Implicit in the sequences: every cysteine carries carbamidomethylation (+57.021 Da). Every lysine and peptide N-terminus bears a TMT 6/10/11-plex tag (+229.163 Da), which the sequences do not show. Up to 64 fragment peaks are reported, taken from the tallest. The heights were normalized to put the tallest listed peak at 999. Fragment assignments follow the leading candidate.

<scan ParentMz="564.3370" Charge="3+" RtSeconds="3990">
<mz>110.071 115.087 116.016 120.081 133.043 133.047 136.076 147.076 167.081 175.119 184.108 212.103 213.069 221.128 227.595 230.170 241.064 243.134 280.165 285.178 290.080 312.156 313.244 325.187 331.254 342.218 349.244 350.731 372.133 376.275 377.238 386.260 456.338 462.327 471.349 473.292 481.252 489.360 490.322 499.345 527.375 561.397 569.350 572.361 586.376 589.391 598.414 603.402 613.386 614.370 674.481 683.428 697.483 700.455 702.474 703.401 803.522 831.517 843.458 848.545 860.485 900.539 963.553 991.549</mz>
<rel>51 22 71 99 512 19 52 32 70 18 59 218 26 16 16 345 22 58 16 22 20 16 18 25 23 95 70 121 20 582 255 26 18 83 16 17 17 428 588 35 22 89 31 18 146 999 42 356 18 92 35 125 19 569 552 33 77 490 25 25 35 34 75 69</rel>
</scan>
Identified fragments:
mz,ion
376.275,y1+
489.360,y2+
603.402,y3+
700.455,y4+
350.731,y4++
860.485,y5+
377.238,b1+
490.322,b2+
589.391,b3+
702.474,b4+
831.517,b5+
991.549,b6+
471.349,y2-H2O+
586.376,y3-NH3+
683.428,y4-NH3+
342.218,y4-NH3++
843.458,y5-NH3+
349.244,a1+
462.327,a2+
561.397,a3+
674.481,a4+
803.522,a5+
963.553,a6+
184.108,int PN-CO
212.103,int PN
243.134,int LE
290.080,int EC
325.187,int PNL
372.133,int CPN
120.081,imm. F
133.043,imm. C(cam)
230.170,whole tag
Call: FLVLECPNLK
Match probability: 0.99
Theoretical neutral mass: 1689.9893 Da
Precursor mass error: -0.1 ppm
Intensity explained: 88%
Bond coverage: 9 of 9
Protein: Oligosaccharyltransferase complex subunit OSTC (Ostc, Q78XF5)
Species: Mus musculus
Neutral mass: 1689.989 Da
Peptide ends: one end was not made by the enzyme
Residues whose order the peaks leave open: none

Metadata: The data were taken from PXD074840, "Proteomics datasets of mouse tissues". The sample derives from Mus musculus. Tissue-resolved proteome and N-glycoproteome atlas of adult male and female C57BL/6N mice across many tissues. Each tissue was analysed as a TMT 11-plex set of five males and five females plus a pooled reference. Sample details: strain: C57BL/6N; sex: male and female mixed in TMT set. Digestion was done with trypsin. Acquisition: HCD on Orbitrap Exploris 240.